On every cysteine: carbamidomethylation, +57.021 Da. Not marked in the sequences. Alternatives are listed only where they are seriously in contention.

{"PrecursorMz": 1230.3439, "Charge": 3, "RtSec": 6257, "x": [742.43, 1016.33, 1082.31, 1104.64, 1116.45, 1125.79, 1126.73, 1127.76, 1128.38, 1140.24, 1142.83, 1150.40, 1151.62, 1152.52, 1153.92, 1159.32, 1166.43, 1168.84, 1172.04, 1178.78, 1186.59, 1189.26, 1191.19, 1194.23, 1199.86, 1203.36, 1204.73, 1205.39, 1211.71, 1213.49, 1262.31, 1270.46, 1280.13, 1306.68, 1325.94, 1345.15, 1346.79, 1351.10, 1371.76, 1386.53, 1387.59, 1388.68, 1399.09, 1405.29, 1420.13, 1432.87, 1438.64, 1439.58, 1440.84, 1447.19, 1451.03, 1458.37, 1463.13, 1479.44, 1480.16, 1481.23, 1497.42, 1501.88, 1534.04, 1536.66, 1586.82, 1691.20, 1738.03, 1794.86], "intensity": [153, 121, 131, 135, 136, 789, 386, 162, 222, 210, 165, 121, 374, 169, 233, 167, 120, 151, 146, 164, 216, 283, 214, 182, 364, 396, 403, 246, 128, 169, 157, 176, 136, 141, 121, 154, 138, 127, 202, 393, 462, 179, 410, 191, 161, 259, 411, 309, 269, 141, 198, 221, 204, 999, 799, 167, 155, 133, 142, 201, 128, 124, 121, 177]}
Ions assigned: [(1386.53, "y13"), (1586.82, "y15"), (1125.79, "y21++"), (1203.36, "y22++"), (1479.44, "y27++"), (1438.64, "b12"), (1116.45, "b19++"), (1151.62, "b20++"), (1440.84, "y14-NH3"), (1142.83, "b20-H2O++"), (1191.19, "b21-H2O++"), (1439.58, "b12 iso1")]
Hits:
1. LFVEEIPVEIIRPPQDILEAPGADVIFLAELNK at M+1, possible, 40%

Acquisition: The enzyme used for digestion was trypsin. For these spectra the fragmentation method was CID. Low-resolution MS/MS; allow 0.5 m/z on fragment masses.